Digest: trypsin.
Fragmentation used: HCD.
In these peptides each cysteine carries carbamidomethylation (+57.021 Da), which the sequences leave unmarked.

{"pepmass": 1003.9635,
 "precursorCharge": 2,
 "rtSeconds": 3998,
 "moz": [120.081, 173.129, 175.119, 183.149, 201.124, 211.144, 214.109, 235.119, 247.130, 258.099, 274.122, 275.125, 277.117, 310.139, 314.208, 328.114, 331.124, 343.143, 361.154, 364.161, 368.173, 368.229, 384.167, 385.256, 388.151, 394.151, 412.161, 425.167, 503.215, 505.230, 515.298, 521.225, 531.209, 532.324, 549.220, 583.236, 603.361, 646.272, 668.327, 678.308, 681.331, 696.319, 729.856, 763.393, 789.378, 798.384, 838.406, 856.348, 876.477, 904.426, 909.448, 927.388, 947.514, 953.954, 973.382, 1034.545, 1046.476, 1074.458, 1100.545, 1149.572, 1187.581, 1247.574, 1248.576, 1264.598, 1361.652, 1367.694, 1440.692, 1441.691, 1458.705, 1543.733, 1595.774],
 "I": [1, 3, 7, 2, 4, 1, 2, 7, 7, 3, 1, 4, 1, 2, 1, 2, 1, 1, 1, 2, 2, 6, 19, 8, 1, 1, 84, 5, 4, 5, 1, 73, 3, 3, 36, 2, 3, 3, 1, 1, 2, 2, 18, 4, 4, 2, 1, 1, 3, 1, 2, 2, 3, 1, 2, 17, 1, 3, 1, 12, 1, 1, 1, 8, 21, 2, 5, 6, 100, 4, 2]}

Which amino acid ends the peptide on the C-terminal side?
R, that is, arginine.

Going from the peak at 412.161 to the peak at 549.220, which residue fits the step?
Taking the difference yields 137.059, in agreement with histidine (H), residue mass 137.059.

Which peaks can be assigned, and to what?
F immonium 120.081, y1 175.119, PI-28 internal 183.149, PI internal 211.144, HP internal 235.119, HH-28 internal 247.130, LC internal 274.122, HH internal 275.125, PPD internal 310.139, PDD internal 328.114, y3-17 368.229, a3 384.167, y3 385.256, b3-18 394.151, b3 412.161, PPDD internal 425.167, y4-17 515.298, a4 521.225, b4-18 531.209, y4 532.324, b4 549.220, PPDDSA internal 583.236, y5 603.361, b5 646.272, y12(2+) 681.331, y13(2+) 729.856, y6 763.393, y14-18(2+) 789.378, y14(2+) 798.384, y7 876.477, y8 947.514, b8 973.382, y9 1034.545, y10 1149.572, y11-17 1247.574, y11-17 13C 1248.576, y11 1264.598, y12 1361.652, y13-18 1440.692, y13-17 1441.691, y13 1458.705, y14 1595.774

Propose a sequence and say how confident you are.
(pyro)-QYHHPPDDSALCAFPIR
How sure: near certain

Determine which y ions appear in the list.
y1, y3, y4, y5, y6, y7, y8, y9, y10, y11, y12, y13 and y14.

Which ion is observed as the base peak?
The m/z 1458.705 peak is y13, meaning the last 13 residues (PPDDSALCAFPIR), charge 1+.